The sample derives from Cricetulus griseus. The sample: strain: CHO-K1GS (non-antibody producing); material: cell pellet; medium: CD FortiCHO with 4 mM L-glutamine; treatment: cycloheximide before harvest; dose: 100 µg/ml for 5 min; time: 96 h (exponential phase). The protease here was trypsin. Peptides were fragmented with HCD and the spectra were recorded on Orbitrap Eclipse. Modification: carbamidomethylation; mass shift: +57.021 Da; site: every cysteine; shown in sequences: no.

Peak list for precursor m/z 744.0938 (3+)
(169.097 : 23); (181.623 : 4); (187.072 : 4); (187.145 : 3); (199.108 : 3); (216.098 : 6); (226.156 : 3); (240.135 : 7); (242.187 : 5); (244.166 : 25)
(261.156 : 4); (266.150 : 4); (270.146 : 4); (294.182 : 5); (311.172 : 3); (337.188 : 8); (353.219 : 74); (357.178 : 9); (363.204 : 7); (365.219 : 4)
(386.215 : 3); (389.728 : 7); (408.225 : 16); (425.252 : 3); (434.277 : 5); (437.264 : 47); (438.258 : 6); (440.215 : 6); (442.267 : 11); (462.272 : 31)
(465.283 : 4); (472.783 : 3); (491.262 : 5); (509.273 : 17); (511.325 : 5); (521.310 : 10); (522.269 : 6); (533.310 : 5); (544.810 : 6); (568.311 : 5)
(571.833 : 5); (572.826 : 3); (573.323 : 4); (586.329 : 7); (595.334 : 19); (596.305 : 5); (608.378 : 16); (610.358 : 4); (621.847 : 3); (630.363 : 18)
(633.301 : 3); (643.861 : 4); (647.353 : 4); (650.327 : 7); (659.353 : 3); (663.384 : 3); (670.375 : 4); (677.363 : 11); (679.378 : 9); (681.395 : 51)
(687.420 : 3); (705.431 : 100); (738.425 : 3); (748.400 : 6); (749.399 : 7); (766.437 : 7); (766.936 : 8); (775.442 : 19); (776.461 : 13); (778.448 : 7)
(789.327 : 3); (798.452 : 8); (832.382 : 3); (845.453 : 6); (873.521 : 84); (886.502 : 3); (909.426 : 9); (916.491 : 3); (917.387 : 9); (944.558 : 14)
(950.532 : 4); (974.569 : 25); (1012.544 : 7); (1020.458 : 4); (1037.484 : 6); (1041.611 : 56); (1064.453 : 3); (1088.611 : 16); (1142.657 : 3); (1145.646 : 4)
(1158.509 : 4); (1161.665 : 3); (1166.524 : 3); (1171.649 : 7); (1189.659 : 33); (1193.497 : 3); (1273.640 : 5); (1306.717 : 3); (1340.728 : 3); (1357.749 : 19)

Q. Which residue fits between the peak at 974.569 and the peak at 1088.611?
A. Delta = 114.042; match: asparagine (N) (residue mass 114.043).

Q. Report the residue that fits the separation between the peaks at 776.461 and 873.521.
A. The spacing comes out at 97.060. That corresponds to proline (P), residue mass 97.053.

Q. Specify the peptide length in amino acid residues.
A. It contains 23 residues.

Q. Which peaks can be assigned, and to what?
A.
m/z 169.10: int(PA)
m/z 199.11: int(TP)
m/z 216.10: int(NT)
m/z 226.16: y2-18
m/z 240.14: int(PAA)
m/z 242.19: b2
m/z 244.17: y2
m/z 261.16: b5-18^2
m/z 266.15: int(APP)
m/z 270.15: int(TPA)
m/z 294.18: int(PPV)
m/z 311.17: int(PVN)
m/z 337.19: int(PAAP)
m/z 353.22: y7^2
m/z 363.20: int(PAPP)
m/z 365.22: int(APPV)
m/z 389.73: b8^2
m/z 437.26: y9^2
m/z 438.26: b9^2
m/z 442.27: b4
m/z 462.27: int(PPPAV)
m/z 472.78: y10^2
m/z 509.27: int(PPVNT)
m/z 511.33: y5
m/z 521.31: y11^2
m/z 533.31: int(PAAPPV)
m/z 544.81: b11^2
m/z 571.83: y12^2
m/z 586.33: b12-18^2
m/z 595.33: b12^2
m/z 608.38: y6
m/z 610.36: b6
m/z 643.86: b13^2
m/z 663.38: b7-18
m/z 670.38: b14-18^2
m/z 679.38: b14^2
m/z 681.40: b7
m/z 705.43: y7
m/z 766.44: y16-18^2
m/z 766.94: y16-17^2
m/z 775.44: y16^2
m/z 776.46: y8
m/z 778.45: b8
m/z 873.52: y9
m/z 944.56: y10
m/z 974.57: b10
m/z 1041.61: y11
m/z 1088.61: b11
m/z 1142.66: y12
m/z 1161.67: a12
m/z 1171.65: b12-18
m/z 1189.66: b12
m/z 1340.73: b14-17
m/z 1357.75: b14

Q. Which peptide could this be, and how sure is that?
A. LKAEPAAPPVNTPAPAPPPAVPK
Probability correct: 0.99
Probable second peptide in the scan: ADETKDEQFEQCVQNFNK (3+), giving b2 187.07, y3 408.23, y4 522.27, y5 650.33, y6 749.40, b7 789.33, y7 909.43, b8 917.39, y8 1037.48, b9 1064.45, y9 1166.52, b10 1193.50